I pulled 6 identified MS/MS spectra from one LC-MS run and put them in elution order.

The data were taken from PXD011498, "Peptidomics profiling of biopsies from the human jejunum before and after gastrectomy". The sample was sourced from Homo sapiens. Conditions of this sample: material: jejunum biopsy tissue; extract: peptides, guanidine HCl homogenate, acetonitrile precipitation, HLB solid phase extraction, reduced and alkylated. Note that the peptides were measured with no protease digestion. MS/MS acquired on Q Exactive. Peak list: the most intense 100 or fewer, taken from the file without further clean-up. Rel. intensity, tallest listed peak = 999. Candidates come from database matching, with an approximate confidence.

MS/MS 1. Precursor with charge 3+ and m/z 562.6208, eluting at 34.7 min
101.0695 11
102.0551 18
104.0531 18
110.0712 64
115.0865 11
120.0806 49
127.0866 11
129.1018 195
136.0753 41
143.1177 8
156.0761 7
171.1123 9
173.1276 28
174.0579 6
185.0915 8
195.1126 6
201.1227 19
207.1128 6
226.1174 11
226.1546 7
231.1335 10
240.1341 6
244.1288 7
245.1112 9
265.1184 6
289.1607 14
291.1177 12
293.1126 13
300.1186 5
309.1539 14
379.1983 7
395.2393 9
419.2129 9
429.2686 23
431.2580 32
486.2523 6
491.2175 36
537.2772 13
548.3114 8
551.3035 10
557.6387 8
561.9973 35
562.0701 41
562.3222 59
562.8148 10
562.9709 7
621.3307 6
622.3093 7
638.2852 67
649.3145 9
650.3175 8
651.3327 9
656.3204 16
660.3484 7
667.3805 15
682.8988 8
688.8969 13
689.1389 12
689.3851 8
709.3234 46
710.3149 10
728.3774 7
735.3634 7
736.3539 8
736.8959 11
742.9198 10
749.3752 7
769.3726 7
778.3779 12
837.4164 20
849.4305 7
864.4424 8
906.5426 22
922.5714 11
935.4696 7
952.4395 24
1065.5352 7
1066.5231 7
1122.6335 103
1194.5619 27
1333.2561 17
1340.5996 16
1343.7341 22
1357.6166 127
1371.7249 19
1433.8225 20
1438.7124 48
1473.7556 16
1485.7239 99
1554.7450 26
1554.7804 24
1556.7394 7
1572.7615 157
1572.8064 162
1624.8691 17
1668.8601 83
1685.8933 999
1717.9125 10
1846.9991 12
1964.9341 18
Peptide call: ISKYELDKAFSDRN (confident)
Monoisotopic mass: 1684.8420 Da | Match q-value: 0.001
Peak identities: 289.1607 (y2) | 491.2175 (y4) | 638.2852 (y5) | 709.3234 (y6) | 837.4164 (y7) | 419.2129 (y7(2+)) | 952.4395 (y8) | 1065.5352 (y9) | 1194.5619 (y10) | 1357.6166 (y11) | 1485.7239 (y12) | 1572.7615 (y13) | 201.1227 (b2) | 849.4305 (b7) | 1340.5996 (y11-NH3) | 1554.7450 (y13-H2O) | 778.3779 (y13-NH3(2+)) | 173.1276 (a2) | 379.1983 (int SKY) | 486.2523 (int ELDK) | 102.0551 (E immonium) | 120.0806 (F immonium) | 136.0753 (Y immonium)

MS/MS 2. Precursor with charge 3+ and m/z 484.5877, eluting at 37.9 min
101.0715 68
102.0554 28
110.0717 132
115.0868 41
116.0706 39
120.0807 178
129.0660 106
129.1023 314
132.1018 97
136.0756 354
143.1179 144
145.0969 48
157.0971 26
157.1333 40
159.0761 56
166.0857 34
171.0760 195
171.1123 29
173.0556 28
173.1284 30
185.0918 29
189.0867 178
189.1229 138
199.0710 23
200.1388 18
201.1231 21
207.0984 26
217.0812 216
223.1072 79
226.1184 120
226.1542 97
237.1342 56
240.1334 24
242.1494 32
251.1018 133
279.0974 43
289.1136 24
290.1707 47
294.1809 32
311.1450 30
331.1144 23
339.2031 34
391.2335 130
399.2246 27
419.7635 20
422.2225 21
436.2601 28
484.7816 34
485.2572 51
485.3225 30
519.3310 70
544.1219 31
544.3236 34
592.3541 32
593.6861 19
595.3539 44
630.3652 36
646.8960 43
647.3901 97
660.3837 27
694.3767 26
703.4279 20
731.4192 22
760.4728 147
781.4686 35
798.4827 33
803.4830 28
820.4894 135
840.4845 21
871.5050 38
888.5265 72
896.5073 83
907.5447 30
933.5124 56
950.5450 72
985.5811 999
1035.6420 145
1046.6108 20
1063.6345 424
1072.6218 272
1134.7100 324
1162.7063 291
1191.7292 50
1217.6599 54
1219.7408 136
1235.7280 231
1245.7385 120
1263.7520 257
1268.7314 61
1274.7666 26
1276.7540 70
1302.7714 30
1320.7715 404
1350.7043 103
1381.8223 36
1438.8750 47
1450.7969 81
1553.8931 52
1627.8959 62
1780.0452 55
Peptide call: TDYSPQLQKPKF (confident)
Monoisotopic mass: 1450.7456 Da | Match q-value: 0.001
Peak identities: 166.0857 (y1) | 294.1809 (y2) | 391.2335 (y3) | 519.3310 (y4) | 647.3901 (y5) | 760.4728 (y6) | 888.5265 (y7) | 985.5811 (y8) | 1072.6218 (y9) | 1350.7043 (y11) | 217.0812 (b2) | 630.3652 (y5-NH3) | 871.5050 (y7-NH3) | 436.2601 (y7-NH3(2+)) | 1217.6599 (y10-H2O) | 199.0710 (b2-H2O) | 189.0867 (a2) | 339.2031 (int PQL) | 595.3539 (int PQLQK) | 101.0715 (Q immonium) | 120.0807 (F immonium) | 136.0756 (Y immonium)

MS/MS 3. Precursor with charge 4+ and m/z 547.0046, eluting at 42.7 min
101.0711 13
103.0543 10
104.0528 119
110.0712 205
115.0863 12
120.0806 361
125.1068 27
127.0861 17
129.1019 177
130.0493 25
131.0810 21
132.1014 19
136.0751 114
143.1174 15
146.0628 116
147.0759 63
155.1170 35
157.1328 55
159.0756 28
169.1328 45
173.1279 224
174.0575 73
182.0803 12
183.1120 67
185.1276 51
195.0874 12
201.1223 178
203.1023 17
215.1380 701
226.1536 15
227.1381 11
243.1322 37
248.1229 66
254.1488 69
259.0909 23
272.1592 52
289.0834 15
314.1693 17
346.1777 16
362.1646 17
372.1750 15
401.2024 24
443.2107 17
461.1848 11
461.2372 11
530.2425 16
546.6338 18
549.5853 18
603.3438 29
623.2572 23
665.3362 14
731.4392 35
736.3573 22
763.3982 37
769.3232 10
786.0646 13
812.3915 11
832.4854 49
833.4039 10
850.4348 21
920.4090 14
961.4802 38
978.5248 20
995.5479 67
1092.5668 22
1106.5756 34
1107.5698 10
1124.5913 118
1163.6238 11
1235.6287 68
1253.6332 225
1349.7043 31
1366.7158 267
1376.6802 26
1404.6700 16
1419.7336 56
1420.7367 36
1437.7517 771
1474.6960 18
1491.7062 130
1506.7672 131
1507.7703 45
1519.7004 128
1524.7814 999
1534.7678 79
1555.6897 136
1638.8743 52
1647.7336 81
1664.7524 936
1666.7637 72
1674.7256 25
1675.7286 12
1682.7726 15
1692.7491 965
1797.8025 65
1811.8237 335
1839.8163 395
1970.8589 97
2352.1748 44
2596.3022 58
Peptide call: [+42.0106]-MDSKHQC[+57.0215]VKLNDGHFMPV (probable)
Monoisotopic mass: 2183.9915 Da | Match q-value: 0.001
Peak identities: 215.1380 (y2) | 346.1777 (y3) | 174.0575 (b1) | 289.0834 (b2) | 769.3232 (b6) | 1555.6897 (b13) | 1692.7491 (b14) | 1839.8163 (b15) | 920.4090 (b15(2+)) | 1970.8589 (b16) | 1664.7524 (y14-NH3) | 623.2572 (b5-H2O) | 1674.7256 (b14-H2O) | 146.0628 (a1) | 1811.8237 (a15) | 195.0874 (int GH) | 101.0711 (Q immonium) | 104.0528 (M immonium) | 110.0712 (H immonium) | 120.0806 (F immonium) | 1675.7286 (b14-H2O+i)
Probable second peptide in the scan: LSALEEYTKKLNTQ/3 at m/z 546.63, with 147.0759 (y1) | 201.1223 (b2) | 248.1229 (y2) | 272.1592 (b3) | 362.1646 (y3) | 603.3438 (y5) | 731.4392 (y6) | 832.4854 (y7) | 995.5479 (y8) | 1124.5913 (y9) | 1163.6238 (b10) | 1253.6332 (y10) | 1366.7158 (y11) | 1437.7517 (y12) | 1524.7814 (y13)

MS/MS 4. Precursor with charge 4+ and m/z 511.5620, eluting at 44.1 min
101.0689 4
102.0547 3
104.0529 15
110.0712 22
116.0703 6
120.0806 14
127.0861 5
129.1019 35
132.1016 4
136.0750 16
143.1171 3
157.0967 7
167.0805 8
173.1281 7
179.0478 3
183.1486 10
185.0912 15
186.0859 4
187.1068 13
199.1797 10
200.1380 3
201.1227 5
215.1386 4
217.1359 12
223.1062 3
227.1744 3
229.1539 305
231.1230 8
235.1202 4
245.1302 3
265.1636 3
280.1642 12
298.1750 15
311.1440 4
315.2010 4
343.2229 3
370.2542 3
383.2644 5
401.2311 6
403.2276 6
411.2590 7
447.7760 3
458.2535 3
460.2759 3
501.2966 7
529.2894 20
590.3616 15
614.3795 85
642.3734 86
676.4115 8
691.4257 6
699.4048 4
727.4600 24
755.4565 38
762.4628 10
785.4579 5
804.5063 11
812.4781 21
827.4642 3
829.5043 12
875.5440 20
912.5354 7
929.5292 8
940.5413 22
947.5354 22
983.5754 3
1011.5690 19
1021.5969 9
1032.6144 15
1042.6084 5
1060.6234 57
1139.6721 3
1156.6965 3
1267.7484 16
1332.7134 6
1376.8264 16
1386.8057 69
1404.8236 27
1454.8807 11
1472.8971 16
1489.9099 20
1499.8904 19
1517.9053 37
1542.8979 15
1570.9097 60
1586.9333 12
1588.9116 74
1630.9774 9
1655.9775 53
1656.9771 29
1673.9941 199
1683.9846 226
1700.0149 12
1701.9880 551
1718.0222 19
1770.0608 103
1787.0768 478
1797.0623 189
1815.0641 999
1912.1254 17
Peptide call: MLRQIIGQAKKHPSLIPL (confident)
Monoisotopic mass: 2042.2187 Da | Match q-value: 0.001
Peak identities: 132.1016 (y1) | 229.1539 (y2) | 245.1302 (b2) | 401.2311 (b3) | 529.2894 (b4) | 642.3734 (b5) | 755.4565 (b6) | 812.4781 (b7) | 940.5413 (b8) | 1011.5690 (b9) | 1139.6721 (b10) | 1404.8236 (b12) | 501.2966 (b13(3+)) | 1588.9116 (b14) | 1701.9880 (b15) | 1815.0641 (b16) | 1912.1254 (b17) | 1386.8057 (b12-H2O) | 1683.9846 (b15-H2O) | 1797.0623 (b16-H2O) | 217.1359 (a2) | 614.3795 (a5) | 727.4600 (a6) | 912.5354 (a8) | 983.5754 (a9) | 1376.8264 (a12) | 1673.9941 (a15) | 1787.0768 (a16) | 157.0967 (int PS-CO) | 167.0805 (int PS-H2O) | 173.1281 (int SL-CO) | 185.0912 (int PS) | 186.0859 (int GQ) | 199.1797 (int II-CO) | 200.1380 (int AK) | 201.1227 (int SL) | 227.1744 (int II) | 235.1202 (int HP) | 280.1642 (int PSL-H2O) | 298.1750 (int PSL) | 411.2590 (int PSLI) | 104.0529 (M immonium) | 110.0712 (H immonium)

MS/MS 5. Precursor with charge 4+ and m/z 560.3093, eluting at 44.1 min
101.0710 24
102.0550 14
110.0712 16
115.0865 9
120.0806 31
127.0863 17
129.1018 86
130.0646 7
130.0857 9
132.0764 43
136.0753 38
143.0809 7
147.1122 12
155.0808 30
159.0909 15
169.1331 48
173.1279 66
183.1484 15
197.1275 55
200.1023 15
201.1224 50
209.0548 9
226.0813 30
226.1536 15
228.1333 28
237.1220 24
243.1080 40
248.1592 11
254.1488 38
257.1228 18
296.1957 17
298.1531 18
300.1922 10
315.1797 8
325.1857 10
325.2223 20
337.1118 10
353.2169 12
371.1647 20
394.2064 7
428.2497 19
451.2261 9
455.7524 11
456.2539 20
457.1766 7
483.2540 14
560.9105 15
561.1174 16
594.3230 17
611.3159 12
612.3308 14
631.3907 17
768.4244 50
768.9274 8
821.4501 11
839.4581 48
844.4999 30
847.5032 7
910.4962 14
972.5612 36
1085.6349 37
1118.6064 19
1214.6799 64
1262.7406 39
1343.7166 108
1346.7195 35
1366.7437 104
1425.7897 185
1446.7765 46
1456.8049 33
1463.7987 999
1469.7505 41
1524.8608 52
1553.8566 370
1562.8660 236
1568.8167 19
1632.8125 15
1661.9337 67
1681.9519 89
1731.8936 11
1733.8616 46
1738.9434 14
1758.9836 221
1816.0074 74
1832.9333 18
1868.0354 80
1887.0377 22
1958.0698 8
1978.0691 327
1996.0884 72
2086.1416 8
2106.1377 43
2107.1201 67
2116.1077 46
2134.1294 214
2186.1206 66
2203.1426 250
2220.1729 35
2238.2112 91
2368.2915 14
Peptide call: NQQWKPIEELQNVQRVTK (probable)
Monoisotopic mass: 2237.1917 Da | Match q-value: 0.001
Peak identities: 147.1122 (y1) | 248.1592 (y2) | 631.3907 (y5) | 844.4999 (y7) | 972.5612 (y8) | 1085.6349 (y9) | 1214.6799 (y10) | 1343.7166 (y11) | 1456.8049 (y12) | 1553.8566 (y13) | 1681.9519 (y14) | 1868.0354 (y15) | 1996.0884 (y16) | 243.1080 (b2) | 371.1647 (b3) | 129.1018 (y1-H2O) | 130.0857 (y1-NH3) | 768.4244 (y13-H2O(2+)) | 1978.0691 (y16-H2O) | 2106.1377 (y17-H2O) | 2107.1201 (y17-NH3) | 226.0813 (b2-NH3) | 101.0710 (Q immonium) | 102.0550 (E immonium) | 159.0909 (W immonium) | 768.9274 (y13-H2O(2+)+i)

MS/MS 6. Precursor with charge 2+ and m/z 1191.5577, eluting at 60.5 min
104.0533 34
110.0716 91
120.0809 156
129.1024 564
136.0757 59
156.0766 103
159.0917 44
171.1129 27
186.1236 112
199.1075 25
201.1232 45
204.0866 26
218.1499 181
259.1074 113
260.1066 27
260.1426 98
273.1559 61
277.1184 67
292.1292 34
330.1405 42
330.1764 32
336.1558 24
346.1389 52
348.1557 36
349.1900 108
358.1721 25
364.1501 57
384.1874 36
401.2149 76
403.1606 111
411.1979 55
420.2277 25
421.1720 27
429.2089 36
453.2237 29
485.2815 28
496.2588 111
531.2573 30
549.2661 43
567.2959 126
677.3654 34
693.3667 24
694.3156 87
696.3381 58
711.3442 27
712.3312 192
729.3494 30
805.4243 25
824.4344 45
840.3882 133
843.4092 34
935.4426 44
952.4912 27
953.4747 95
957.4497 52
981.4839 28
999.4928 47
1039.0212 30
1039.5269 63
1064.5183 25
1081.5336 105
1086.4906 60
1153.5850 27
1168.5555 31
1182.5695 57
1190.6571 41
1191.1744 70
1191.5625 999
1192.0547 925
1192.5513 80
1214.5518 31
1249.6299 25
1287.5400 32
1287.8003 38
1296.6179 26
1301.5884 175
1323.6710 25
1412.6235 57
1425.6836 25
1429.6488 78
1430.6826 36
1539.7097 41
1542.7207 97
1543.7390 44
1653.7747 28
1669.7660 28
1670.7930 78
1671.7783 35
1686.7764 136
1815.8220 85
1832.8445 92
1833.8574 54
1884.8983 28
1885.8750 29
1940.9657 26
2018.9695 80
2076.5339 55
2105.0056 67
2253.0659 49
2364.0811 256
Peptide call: [+42.0106]-SFSGKYQLQSQENFEAFMKA (confident)
Monoisotopic mass: 2381.0998 Da | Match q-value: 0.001
Peak identities: 218.1499 (y2) | 349.1900 (y3) | 496.2588 (y4) | 567.2959 (y5) | 696.3381 (y6) | 843.4092 (y7) | 957.4497 (y8) | 1086.4906 (y9) | 1214.5518 (y10) | 1301.5884 (y11) | 1429.6488 (y12) | 1542.7207 (y13) | 1670.7930 (y14) | 981.4839 (y16(2+)) | 2018.9695 (y17) | 2253.0659 (y19) | 277.1184 (b2) | 364.1501 (b3) | 421.1720 (b4) | 549.2661 (b5) | 712.3312 (b6) | 840.3882 (b7) | 953.4747 (b8) | 1081.5336 (b9) | 1168.5555 (b10) | 1296.6179 (b11) | 1539.7097 (b13) | 1686.7764 (b14) | 1815.8220 (b15) | 201.1232 (y2-NH3) | 1412.6235 (y12-NH3) | 1653.7747 (y14-NH3) | 259.1074 (b2-H2O) | 346.1389 (b3-H2O) | 403.1606 (b4-H2O) | 531.2573 (b5-H2O) | 694.3156 (b6-H2O) | 1669.7660 (b14-NH3) | 336.1558 (a3) | 1191.5625 (parent(2+)) | 186.1236 (int GK) | 260.1426 (int MK) | 273.1559 (int SGK) | 292.1292 (int YQ) | 348.1557 (int FEA) | 420.2277 (int KYQ) | 104.0533 (M immonium) | 120.0809 (F immonium) | 136.0757 (Y immonium) | 1192.0547 (parent(2+)+i) | 1192.5513 (parent(2+)+2i)